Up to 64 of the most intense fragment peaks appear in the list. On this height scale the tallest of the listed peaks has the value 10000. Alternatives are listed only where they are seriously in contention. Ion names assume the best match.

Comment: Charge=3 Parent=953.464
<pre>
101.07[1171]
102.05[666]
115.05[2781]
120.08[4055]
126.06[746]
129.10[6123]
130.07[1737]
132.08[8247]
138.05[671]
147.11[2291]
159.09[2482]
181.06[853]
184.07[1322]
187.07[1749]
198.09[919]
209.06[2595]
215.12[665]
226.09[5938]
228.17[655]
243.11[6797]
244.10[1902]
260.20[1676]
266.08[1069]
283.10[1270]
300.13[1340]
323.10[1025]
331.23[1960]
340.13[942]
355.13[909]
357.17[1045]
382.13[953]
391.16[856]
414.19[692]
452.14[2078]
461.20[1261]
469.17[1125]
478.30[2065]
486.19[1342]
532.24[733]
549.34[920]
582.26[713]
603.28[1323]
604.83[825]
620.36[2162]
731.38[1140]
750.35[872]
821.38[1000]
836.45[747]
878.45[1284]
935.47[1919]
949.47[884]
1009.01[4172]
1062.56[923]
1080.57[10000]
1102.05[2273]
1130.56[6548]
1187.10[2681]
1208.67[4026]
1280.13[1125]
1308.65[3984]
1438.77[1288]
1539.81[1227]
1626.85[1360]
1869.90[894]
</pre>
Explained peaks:
- 147.11: y1 +K
- 260.20: y2 +L
- 478.30: y4 +FA
- 549.34: y5 +A
- 836.45: y8 +TDA
- 1080.57: y10 +PF
- 1208.67: y11 +K
- 604.83: y11(2+)
- 1438.77: y13 +MV
- 1539.81: y14 +T
- 1626.85: y15 +S
- 935.47: y17(2+) +DQ
- 1009.01: y18(2+) +F
- 1102.05: y19(2+) +W
- 1130.56: y20(2+) +G
- 1187.10: y21(2+) +L
- 1280.13: y23(2+) +GE
- 1308.65: y24(2+) +G
- 243.11: b2 +NQ
- 300.13: b3 +G
- 486.19: b5 +GE
- 1062.56: y10-H2O
- 226.09: b2-NH3
- 283.10: b3-NH3
- 340.13: b4-NH3
- 469.17: b5-NH3
- 582.26: b6-NH3
- 215.12: a2
- 115.05: internal GG
- 228.17: internal VK
- 391.16: internal FDQ
- 461.20: internal PFTD
- 532.24: internal PFTDA
- 603.28: internal PFTDAA
- 120.08: imm(F)
- 159.09: imm(W)
Likeliest peptide: NQGGELGWFDQSTMVKPFTDAAFALK 0.99
Formula: C130H192N32O39S; Monoisotopic mass: 2857.3745 Da; Backbone bonds with an ion: 17 of 25; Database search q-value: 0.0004; Protein match: Putative peptidyl-prolyl cis-trans isomerase Cbf2 (cbf2, Q0PAS1); Protein positions: 181-206; Organism: Campylobacter jejuni; Neutral mass: 2857.370 Da; Order not shown by the fragments: N1-Q2, G4-E5, D10-Q11, M14-V15, P17-F18, T19-A21, F23-A24

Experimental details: The sample was obtained from Campylobacter jejuni subsp. jejuni 81116. Conditions of this sample: strain: 81116; genome: CP000814; material: cells; extract: periplasmic proteins (osmotic shock, TCA precipitation); medium: BHI with 5% fetal bovine serum; time: 16-18 h; setting: microaerobic, 37 °C. Digested with trypsin. Note that the instrument was Q Exactive.